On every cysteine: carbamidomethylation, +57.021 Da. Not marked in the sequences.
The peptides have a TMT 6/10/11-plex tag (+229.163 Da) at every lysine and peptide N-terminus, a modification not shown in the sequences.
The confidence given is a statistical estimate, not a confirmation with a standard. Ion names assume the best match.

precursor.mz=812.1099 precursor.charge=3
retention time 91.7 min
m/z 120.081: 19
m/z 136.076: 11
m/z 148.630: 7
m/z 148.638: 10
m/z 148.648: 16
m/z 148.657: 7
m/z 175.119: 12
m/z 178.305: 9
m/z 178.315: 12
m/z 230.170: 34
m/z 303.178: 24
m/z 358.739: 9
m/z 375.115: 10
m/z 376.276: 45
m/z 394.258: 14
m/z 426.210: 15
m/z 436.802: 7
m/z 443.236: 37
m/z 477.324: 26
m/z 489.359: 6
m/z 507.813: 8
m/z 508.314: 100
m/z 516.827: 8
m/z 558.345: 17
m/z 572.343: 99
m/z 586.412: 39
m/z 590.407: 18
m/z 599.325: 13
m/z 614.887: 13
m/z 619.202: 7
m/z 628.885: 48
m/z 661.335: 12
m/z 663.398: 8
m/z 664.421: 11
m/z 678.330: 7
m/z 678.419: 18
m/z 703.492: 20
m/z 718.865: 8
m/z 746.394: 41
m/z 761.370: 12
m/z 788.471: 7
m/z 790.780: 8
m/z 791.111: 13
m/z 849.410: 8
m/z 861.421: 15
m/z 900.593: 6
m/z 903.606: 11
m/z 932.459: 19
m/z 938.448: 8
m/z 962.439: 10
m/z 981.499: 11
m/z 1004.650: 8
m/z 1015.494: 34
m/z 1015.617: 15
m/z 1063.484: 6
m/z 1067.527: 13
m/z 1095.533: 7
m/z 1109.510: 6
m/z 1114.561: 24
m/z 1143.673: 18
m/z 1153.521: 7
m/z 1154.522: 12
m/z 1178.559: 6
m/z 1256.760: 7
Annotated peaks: 120.08 -> imm(F); 175.12 -> y1; 230.17 -> whole tag; 358.74 -> b2^2; 394.26 -> b3^2; 426.21 -> y4-NH3; 443.24 -> y4; 508.31 -> b5^2; 572.34 -> b6^2; 599.33 -> y6; 628.89 -> b7^2; 678.42 -> b8^2; 746.39 -> y7; 790.78 -> precursor-CH4SO^3; 791.11 -> precursor-CH4SO^3 13C; 861.42 -> y8; 900.59 -> b4; 932.46 -> y9; 1015.49 -> y10-CH4SO; 1015.62 -> b5; 1114.56 -> y11-CH4SO; 1143.67 -> b6; 1178.56 -> y11; 1256.76 -> b7
ID: KEAIDQIVM(+15.99)ADFGVPGNR (99%)
Modified residues: oxidation on M9; Elemental formula: C101[13C]8H178N26[15N]2O32S; Monoisotopic mass: 2433.3092 Da; Intensity explained: 56%; Bond coverage: 13 of 17; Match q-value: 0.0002; Precursor neutral mass: 2433.308 Da; Residues whose order the peaks leave open: K1-E2, G13-V14, P15-N17
Likely co-fragmented peptide: FEGDTSASEFNMVSDPLK, 3+, precursor 811.41. Ions: 376.28 -> y1; 489.36 -> y2; 586.41 -> y3; 678.33 -> b4; 788.47 -> y5; 1153.52 -> b9

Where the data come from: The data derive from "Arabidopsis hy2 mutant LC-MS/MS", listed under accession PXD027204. Origin (species): Arabidopsis thaliana. Recorded for this sample: strain: Col-4; material: seedlings; genotype: wild type; medium: half-strength Murashige and Skoog, 1% sucrose, agar; fraction: 5. Cleaved with trypsin. Instrument: Orbitrap Fusion Lumos, HCD.